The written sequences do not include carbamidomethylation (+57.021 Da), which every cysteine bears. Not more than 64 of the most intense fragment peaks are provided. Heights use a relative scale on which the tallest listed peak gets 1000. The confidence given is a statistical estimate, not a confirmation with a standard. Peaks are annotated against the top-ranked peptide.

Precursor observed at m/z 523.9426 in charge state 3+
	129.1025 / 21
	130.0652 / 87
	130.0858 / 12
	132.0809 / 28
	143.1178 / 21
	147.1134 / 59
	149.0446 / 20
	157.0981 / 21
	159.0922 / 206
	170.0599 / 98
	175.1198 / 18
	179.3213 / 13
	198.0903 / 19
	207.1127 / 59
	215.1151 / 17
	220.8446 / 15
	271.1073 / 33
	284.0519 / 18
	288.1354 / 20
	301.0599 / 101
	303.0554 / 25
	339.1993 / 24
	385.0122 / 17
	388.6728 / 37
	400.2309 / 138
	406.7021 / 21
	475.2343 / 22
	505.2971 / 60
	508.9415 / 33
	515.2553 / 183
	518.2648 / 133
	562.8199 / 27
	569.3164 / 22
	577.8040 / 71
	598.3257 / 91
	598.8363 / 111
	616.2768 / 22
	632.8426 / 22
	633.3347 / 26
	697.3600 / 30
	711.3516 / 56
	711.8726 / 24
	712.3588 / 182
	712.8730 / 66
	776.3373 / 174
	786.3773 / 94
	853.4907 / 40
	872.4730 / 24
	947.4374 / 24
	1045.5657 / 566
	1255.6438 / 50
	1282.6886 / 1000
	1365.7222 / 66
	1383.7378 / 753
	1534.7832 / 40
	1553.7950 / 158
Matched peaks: y1-H2O at 129.10; y1-NH3 at 130.09; y1 at 147.11; imm W at 159.09; b2 at 288.14; y8++ at 505.30; precursor-NH3+++ at 518.26; y9++ at 562.82; y10++ at 598.33; y11-H2O++ at 632.84; y11-NH3++ at 633.33; b12++ at 712.36; y7 at 853.49; y11 at 1282.69; y12-H2O at 1365.72; y12 at 1383.74
Rank 1: WTSADRPEQVRPK [high, 99%]
Mods: none; Elemental formula: C68H108N22O21; Calculated mass: 1568.8059 Da; Share of listed intensity explained: 51%; Backbone bonds with an ion: 7 of 12; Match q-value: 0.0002; Precursor neutral mass: 1568.806 Da; Residues whose order the peaks leave open: P7-P12

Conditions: Species in the dataset: Spodoptera frugiperda and Trichoplusia ni. The sample: strain: High Five; material: cells; extract: tryptic peptides, high pH reversed-phase prefractionated; method: MaxQuant Andromeda peak list, HCD FTMS. The digest was prepared with trypsin. Fragment peaks have been charge-reduced to 1+ wherever their charge could be determined.